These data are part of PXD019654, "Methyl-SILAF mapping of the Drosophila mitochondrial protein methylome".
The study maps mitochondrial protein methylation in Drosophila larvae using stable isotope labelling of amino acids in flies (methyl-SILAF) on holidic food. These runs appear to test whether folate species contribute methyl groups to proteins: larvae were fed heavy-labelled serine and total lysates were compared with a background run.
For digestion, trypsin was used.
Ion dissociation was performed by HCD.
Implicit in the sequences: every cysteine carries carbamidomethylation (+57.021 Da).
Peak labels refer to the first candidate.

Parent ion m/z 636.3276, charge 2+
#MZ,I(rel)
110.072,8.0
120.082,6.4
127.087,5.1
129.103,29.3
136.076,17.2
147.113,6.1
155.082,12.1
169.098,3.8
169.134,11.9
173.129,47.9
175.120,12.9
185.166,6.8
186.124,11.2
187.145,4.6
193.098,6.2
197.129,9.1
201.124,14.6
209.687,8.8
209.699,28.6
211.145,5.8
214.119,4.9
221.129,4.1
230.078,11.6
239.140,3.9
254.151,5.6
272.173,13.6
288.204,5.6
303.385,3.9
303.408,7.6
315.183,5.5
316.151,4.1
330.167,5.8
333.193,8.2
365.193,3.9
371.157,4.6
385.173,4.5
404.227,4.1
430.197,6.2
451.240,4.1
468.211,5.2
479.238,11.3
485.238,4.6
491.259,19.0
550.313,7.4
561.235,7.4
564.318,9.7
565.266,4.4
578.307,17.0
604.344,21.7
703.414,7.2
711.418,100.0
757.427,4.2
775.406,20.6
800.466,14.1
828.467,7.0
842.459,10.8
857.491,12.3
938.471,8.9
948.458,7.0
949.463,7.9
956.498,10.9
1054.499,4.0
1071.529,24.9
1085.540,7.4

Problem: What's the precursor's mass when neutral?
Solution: Neutral mass: 1270.641 Da; formula: (m/z − 1.00728) × 2.

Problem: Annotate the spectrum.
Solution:
173.129  a2
175.120  y1
201.124  b2
272.173  y2
316.151  b3
430.197  b4
561.235  b5
711.418  y6
842.459  y7
956.498  y8
1054.499  y9-NH3
1071.529  y9

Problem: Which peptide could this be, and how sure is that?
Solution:
#1 SIDNMPTQLPR - secure

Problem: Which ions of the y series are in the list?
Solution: y1, y2, y6, y7, y8 and y9.